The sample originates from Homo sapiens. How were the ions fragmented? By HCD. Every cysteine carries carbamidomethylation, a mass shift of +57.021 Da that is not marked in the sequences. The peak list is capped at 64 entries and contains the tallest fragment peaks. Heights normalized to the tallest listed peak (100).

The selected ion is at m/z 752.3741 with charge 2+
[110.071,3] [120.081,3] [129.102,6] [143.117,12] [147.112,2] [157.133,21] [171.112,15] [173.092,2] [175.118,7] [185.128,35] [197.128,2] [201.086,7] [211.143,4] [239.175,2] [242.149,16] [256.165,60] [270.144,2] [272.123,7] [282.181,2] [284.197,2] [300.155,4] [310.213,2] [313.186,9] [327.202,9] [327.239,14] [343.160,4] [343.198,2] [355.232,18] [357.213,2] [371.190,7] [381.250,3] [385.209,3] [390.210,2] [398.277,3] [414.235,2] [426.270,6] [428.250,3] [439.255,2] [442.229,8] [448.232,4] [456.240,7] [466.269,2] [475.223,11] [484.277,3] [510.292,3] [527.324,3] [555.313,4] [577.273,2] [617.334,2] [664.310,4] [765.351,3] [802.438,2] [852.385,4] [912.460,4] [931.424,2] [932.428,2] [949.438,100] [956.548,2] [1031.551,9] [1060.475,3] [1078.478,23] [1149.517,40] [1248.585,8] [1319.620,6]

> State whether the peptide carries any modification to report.
Modifications to report: none.

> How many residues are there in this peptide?
14 amino acid residues.

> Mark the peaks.
175.118	y1
448.232	y3
577.273	y4
664.310	y5
765.351	y6
852.385	y7
949.438	y8
475.223	y8++
1078.478	y9
1149.517	y10
1248.585	y11
1319.620	y12
185.128	b2
256.165	b3
355.232	b4
426.270	b5
555.313	b6
931.424	y8-H2O
1060.475	y9-H2O
157.133	a2
327.239	a4
398.277	a5
143.117	int. AV-CO
171.112	int. AV
173.092	int. AE-CO
201.086	int. AE
242.149	int. AVA
284.197	int. IAV
300.155	int. VAE
371.190	int. AVAE
932.428	y8-H2O isotope

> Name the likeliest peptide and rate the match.
  AIAVAEPSTSECLR 99%

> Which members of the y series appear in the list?
y1, y3, y4, y5, y6, y7, y8, y9, y10, y11 and y12.